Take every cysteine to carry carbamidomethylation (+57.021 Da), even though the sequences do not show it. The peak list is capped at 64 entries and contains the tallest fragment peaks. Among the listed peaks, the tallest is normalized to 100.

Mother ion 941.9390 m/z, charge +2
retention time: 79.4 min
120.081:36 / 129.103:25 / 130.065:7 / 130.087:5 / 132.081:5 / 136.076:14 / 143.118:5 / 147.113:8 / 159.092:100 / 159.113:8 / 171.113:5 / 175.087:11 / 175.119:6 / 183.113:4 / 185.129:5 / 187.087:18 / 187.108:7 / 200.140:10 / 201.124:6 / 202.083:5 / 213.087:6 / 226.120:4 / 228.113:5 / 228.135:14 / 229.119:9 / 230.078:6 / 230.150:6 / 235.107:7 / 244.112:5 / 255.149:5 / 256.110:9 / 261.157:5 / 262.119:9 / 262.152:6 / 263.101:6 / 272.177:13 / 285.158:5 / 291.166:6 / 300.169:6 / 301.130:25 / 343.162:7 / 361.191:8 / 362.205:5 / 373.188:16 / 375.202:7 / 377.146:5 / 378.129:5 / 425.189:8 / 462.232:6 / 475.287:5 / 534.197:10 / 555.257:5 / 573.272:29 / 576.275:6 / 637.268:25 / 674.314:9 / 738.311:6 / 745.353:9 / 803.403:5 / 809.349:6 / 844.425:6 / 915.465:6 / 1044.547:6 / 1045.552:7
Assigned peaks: 147.113 = y_1+ +K; 425.189 = y_3+ +MM[+15.9949]; 637.268 = y_5+ +PD; 738.311 = y_6+ +T; 809.349 = y_7+ +A; 301.130 = b_3+ +GGW; 129.103 = y_1-H2O+; 130.087 = y_1-NH3+; 230.150 = y_2-CH4SO+; 361.191 = y_3-CH4SO+; 573.272 = y_5-CH4SO+; 674.314 = y_6-CH4SO+; 745.353 = y_7-CH4SO+; 844.425 = y_8-CH4SO+; 915.465 = y_9-CH4SO+; 378.129 = int(DFD); 120.081 = imm F; 159.092 = imm W
Top candidate: GGWLDFDIAVATPDMM[+15.9949]K - 45%; alternatively GGWLDFDIAVATPDM[+15.9949]MK - 45%
Source protein: Large ribosomal subunit protein uL1 (rplA, Q73JJ4)
Species: Treponema denticola
Neutral mass: 1881.863 Da

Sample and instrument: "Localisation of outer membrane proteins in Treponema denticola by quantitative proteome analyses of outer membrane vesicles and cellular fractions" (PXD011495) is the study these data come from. The sample under study is from Treponema denticola ATCC 35405. Conditions of this sample: strain: ATCC 35405. The digest was prepared with trypsin. Mass spectrometer Q Exactive, fragmentation HCD.